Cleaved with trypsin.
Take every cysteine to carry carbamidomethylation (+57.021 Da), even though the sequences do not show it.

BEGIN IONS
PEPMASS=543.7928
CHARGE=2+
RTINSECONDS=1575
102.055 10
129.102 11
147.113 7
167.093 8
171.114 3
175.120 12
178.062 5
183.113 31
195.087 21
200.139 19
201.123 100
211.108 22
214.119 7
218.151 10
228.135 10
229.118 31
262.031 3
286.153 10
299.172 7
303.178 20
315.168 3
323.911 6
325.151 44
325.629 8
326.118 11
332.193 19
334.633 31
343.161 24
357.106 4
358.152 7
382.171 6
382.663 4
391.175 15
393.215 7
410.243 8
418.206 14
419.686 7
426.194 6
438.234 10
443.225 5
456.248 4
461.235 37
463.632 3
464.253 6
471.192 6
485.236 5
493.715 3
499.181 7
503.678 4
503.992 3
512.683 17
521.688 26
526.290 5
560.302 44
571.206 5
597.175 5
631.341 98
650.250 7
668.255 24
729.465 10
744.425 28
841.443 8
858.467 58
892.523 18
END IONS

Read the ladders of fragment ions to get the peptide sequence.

From precursor m/z 543.7928 and charge 2+, the neutral mass comes to 1085.571 Da.

y ladder (C-terminus first), start = water + proton (19.018):
y1 147.113: +128.095 = K
y2 218.151: +71.038 = A
y3 332.193: +114.042 = N
y4 461.235: +129.042 = E
y5 560.302: +99.067 = V
y6 631.341: +71.039 = A
y7 744.425: +113.084 = L/I
y8 858.467: +114.042 = N
Intact peptide (MH+) less the final y ion: 228.11 = a gap that fits D + L/I, or E + V, or M + P (order open)

b ions read from the N-terminal end; the starting point is a proton (1.007):
b2 229.118: +228.111 = a gap that fits D + L/I, or E + V, or M + P (order open)
b3 343.161: +114.043 = N
b4 456.248: +113.087 = L/I

Together the steps give {228.111}NLAVENAK, with each open stretch written as its mass. Leu and Ile weigh the same, so both are written L.

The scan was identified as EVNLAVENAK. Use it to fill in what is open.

EV weighs 228.111, for the gap of 228.111.
Total: 1085.572 Da calculated, 1085.571 Da from the precursor.

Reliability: secure, 99%
Matched peaks:
- a1, 102.055
- y1-18, 129.102
- y1, 147.113
- internal AV, 171.114
- y2-18, 200.139
- a2, 201.123
- b2-18, 211.108
- internal VN, 214.119
- y2, 218.151
- internal NL, 228.135
- b2, 229.118
- internal NLA, 299.172
- a3, 315.168
- b3-18, 325.151
- y3, 332.193
- b3, 343.161
- b4-18, 438.234
- y4-18, 443.225
- b4, 456.248
- y4, 461.235
- y5, 560.302
- y6, 631.341
- y7, 744.425
- y8-17, 841.443
- y8, 858.467